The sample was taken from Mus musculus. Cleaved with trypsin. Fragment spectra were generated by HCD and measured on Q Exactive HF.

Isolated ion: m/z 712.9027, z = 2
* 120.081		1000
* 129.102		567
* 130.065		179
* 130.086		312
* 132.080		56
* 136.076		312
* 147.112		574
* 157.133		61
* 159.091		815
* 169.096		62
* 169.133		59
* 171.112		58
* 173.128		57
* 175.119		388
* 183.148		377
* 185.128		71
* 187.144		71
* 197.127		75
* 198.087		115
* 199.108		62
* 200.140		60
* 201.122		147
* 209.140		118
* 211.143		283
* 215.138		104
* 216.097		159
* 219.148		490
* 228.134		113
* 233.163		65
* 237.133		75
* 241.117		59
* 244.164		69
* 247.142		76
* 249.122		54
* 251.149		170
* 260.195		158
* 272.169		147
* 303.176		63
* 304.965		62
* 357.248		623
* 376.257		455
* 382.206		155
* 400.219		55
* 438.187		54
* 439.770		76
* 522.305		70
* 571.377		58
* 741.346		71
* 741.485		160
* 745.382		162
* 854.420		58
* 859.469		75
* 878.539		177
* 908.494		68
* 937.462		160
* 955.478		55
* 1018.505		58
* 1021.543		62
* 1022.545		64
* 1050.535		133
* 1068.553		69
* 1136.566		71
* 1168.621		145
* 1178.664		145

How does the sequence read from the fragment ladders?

The precursor, m/z 712.9027 with charge state 2+, has neutral mass 1423.791 Da.

The y ladder begins at 19.018 (water plus a proton) and is read from the C-terminus:
y1 147.112: +128.094 = K
y2 260.195: +113.083 = L/I
y3 357.248: +97.053 = P
y5 571.377: +214.129 = possibly L/I + T
y7 741.485: +170.108 = possibly A + V, or G + L/I
y8 878.539: +137.054 = H
y10 1178.664: +300.125 = possibly H + Y, or N + W
MH+ minus the last y ion: 246.13 = possibly F + V

With a proton (1.007) as the starting point, the b ladder from the N-terminus reads:
b2 247.142: +246.135 = possibly F + V
b? 741.346: +494.204 = a stretch of undetermined residues
b? 854.420: +113.074 = L/I
b? 955.478: +101.058 = T
b? 1068.553: +113.075 = L/I
Taking water and the last b ion from MH+ leaves 338.23 = a stretch of undetermined residues

Given the precursor mass, the b ion at 741.346 and the y ion at 741.485 break bonds that are 57.03 apart: G

That gives [gap 246.135][gap 300.125]HGLTLPLK; these steps do not settle the rest. L is written for L/I.

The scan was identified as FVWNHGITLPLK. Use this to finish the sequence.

The gap of 246.135 is FV, calculated 246.137.
The gap of 300.125 is WN, calculated 300.122.
Whole peptide: calculated 1423.798 Da, measured 1423.791.

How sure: confident, 99%
Interpreted peaks:
mz,ion
120.08,immonium F
159.09,immonium W
357.25,y3
147.11,y1
129.10,y1-H2O
219.15,a2
183.15,internal LP-CO
130.09,y1-NH3
211.14,internal LP
878.54,y8
937.46,b8-H2O
741.49,y7
260.20,y2
1178.66,y10
1050.54,b9-H2O
215.14,internal IT
247.14,b2
439.77,y8^2+
197.13,internal IT-H2O
187.14,internal IT-CO
741.35,b6
1068.55,b9
854.42,b7
171.11,internal GI
571.38,y5
955.48,b8
438.19,internal WNH